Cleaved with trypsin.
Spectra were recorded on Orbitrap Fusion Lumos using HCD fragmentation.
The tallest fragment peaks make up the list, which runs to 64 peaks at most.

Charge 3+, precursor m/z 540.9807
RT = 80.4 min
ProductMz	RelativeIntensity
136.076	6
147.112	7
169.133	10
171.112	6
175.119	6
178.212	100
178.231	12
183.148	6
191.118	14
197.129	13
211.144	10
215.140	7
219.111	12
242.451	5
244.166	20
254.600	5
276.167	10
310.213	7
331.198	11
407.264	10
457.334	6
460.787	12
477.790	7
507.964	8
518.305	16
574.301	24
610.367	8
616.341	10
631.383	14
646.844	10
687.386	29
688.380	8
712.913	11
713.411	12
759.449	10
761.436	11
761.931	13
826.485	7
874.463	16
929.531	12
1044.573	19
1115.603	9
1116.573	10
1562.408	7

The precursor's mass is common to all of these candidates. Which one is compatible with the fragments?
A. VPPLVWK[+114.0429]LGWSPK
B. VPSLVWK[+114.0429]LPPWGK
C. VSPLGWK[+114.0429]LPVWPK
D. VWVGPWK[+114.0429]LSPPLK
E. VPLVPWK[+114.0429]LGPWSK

VPPLVWK[+114.0429]LGWSPK, choice A. The b and y ions that match come to 11 for A, 4 for B, 3 for C, 2 for D and 9 for E.

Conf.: 0.99
What each peak is: 147.112: y1; 169.133: a2; 197.129: b2; 244.166: y2; 276.167: b3-H2O; 310.213: internal-PLV; 331.198: y3; 407.264: b4; 574.301: y5; 687.386: y6; 712.913: y11 2+; 713.411: y11 2+ M+1; 761.436: y12 2+; 761.931: y12 2+ M+1; 929.531: y7; 1115.603: y8